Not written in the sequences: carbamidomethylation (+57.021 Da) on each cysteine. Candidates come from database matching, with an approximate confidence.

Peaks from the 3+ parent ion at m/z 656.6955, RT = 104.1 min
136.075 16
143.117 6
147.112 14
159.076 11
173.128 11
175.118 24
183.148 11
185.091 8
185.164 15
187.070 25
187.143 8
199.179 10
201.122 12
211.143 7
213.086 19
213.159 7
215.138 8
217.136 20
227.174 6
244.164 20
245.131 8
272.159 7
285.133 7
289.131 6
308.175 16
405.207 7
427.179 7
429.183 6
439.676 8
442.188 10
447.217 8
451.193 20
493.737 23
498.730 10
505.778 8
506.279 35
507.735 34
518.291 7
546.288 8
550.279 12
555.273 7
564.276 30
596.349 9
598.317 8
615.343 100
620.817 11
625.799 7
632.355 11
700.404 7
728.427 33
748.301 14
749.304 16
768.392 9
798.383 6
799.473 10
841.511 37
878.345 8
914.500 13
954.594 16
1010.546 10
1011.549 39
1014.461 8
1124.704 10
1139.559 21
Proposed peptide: CKTESHTGLILLPITER, 90%
Precursor mass error: +6.9 ppm | Explained intensity: 49% | Cleavages seen: 10 of 16 | Source protein: Desmoplakin b (LOC115591463, A0A671W225) | Protein positions: 3378-3394 | Organism: Sparus aurata | Observed mass: 1967.065 Da | Residues the ladder does not order: C1-K2, T3-T7, T15-E16
Peaks accounted for: 615.34 y5+, 841.51 y7+, 507.74 b9++, 728.43 y6+, 564.28 b10++, 175.12 y1+, 451.19 b8++, 954.59 y8+, 308.18 y5++, 620.82 b11++, 183.15 internal LP-CO, 159.08 internal TG, 199.18 internal LI-CO, 498.73 b9-H2O++, 442.19 b8-H2O++, 1124.70 y10+, 187.14 internal IT-CO, 598.32 y5-NH3+, 1014.46 b9+, 215.14 internal IT, 272.16 internal TGL, 405.21 y3+, 211.14 internal LP, 555.27 b10-H2O++, 518.29 y4+, 227.17 internal LI, 289.13 b2+
Probably co-isolated: HFSGFGDISTNAAIVANDK [z=3] - 147.11 y1+, 285.13 b2+, 429.18 b4+, 447.22 y4+, 546.29 y5+, 748.30 b7+

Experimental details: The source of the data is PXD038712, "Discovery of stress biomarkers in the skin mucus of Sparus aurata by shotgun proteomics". Sample organism: Sparus aurata. Experimental condition: material: skin mucus; treatment: hypoxia. The protease here was trypsin. MS/MS acquired on Q Exactive.